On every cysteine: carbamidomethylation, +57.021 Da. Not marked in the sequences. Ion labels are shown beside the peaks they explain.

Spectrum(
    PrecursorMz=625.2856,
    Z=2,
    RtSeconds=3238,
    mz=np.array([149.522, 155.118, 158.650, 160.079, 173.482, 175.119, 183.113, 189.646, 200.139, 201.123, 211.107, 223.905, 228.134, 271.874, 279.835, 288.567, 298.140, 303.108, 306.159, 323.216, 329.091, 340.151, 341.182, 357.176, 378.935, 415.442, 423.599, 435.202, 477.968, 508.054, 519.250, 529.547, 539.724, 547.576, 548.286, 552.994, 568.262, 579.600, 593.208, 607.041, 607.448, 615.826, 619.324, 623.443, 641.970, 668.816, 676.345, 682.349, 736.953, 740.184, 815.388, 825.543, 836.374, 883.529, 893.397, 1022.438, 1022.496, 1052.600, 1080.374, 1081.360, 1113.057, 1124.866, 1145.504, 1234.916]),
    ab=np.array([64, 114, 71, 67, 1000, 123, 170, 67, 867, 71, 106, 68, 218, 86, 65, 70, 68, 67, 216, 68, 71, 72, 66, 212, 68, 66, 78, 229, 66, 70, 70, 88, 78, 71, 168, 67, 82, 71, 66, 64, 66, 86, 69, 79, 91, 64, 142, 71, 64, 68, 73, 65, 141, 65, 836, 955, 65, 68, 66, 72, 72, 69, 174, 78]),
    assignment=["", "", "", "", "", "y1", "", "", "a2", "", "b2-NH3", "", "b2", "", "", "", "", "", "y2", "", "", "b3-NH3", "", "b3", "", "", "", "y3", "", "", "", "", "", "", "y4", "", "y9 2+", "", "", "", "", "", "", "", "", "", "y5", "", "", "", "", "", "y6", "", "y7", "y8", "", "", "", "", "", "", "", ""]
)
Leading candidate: NLEGCQIEMR
Conf.: very strong
Modifications: only the fixed ones
Molecular formula: C49H84N16O18S2
Monoisotopic mass: 1248.5591 Da
Precursor error: -2.0 ppm
Intensity explained: 48%
Cleavages seen: 9 of 9
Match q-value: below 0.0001
Residues whose order the peaks leave open: none

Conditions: Material from Chlamydomonas reinhardtii was analysed. Recorded for this sample: material: soluble secretome of mating gametes; extract: SDS-PAGE gel slice, tryptic digest. The enzyme used for digestion was trypsin. The peptide ions were fragmented by HCD; the mass spectrometer was Orbitrap Fusion.